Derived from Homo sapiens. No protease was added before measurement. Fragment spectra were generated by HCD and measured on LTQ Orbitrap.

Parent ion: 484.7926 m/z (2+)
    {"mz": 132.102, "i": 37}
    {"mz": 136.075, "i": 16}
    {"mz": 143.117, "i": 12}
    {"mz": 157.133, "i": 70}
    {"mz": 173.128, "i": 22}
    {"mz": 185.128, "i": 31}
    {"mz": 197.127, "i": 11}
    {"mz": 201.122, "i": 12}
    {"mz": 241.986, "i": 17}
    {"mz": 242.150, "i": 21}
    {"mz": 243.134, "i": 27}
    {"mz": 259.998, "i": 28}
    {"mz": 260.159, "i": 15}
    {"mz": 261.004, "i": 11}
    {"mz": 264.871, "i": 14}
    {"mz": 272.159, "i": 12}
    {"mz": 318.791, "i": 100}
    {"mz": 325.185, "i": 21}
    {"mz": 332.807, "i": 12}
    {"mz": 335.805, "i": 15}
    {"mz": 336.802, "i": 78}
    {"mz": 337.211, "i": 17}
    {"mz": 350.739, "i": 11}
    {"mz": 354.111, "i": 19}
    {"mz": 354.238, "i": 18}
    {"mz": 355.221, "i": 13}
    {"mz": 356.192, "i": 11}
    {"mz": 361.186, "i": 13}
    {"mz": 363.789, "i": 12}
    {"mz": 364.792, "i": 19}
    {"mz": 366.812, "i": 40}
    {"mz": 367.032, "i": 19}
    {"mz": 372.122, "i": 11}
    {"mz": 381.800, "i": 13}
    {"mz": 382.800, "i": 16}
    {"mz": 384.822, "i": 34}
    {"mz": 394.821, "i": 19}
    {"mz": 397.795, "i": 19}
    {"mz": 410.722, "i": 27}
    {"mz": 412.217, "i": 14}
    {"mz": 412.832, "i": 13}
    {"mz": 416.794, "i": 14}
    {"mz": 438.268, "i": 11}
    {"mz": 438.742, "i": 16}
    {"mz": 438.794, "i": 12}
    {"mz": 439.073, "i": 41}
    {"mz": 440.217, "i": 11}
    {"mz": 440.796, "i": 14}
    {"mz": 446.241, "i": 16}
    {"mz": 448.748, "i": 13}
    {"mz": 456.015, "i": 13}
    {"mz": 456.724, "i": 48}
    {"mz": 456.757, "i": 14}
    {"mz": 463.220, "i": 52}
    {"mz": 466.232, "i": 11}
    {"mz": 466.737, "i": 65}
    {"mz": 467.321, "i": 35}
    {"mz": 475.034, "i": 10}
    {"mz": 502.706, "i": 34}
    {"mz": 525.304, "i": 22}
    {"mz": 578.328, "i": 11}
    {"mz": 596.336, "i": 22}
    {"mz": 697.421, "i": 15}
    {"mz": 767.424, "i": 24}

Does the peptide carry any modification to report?
No, there is none to report.

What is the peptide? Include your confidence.
ALSPINIQL (0.99)

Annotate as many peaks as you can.
132.102 y1, 157.133 a2, 185.128 b2, 242.150 y2-18, 243.134 y2-17, 260.159 y2, 272.159 b3, 578.328 b6-18, 596.336 b6, 697.421 y6, 767.424 y7-17

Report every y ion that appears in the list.
y1, y2 and y6.

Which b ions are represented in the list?
b2, b3 and b6.